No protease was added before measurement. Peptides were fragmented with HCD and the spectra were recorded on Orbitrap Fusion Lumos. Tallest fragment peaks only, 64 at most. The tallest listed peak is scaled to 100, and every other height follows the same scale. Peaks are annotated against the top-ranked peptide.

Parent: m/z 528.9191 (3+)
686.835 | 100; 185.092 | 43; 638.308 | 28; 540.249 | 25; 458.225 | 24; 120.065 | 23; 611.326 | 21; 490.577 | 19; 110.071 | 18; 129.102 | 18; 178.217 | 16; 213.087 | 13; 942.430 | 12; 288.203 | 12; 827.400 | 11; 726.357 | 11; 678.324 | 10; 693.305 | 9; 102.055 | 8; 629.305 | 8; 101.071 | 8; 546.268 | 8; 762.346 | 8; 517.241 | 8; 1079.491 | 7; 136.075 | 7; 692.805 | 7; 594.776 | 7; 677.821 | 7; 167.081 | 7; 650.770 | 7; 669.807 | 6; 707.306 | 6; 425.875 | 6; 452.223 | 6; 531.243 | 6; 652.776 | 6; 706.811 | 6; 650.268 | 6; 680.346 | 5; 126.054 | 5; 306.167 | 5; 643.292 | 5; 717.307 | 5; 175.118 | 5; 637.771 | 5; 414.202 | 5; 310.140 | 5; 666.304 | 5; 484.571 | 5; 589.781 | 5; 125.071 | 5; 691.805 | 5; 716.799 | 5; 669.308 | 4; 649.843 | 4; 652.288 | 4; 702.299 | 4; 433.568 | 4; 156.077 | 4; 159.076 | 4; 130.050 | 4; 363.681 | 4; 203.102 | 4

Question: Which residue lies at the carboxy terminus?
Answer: The residue is arginine (R).

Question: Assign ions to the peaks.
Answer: y1 +R = 175.118, y2 +L = 288.203, y5 +GHE = 611.326, y5++ = 306.167, y6 +D = 726.357, y6++ = 363.681, y7 +T = 827.400, y7++ = 414.202, y8 +D = 942.430, y9 +H = 1079.491, y9++ = 540.249, y10++ +V = 589.781, y11++ +P = 638.308, y11+++ = 425.875, y12++ +P = 686.835, y12+++ = 458.225, y13+++ +P = 490.577, b2 +DP = 213.087, b3 +P = 310.140, y9-H2O++ = 531.243, y11-H2O++ = 629.305, y12-NH3++ = 678.324, a2 = 185.092, int. PPVHD = 546.268, immonium E = 102.055, immonium H = 110.071

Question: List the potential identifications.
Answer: DPPPVHDTDGHELR [99%]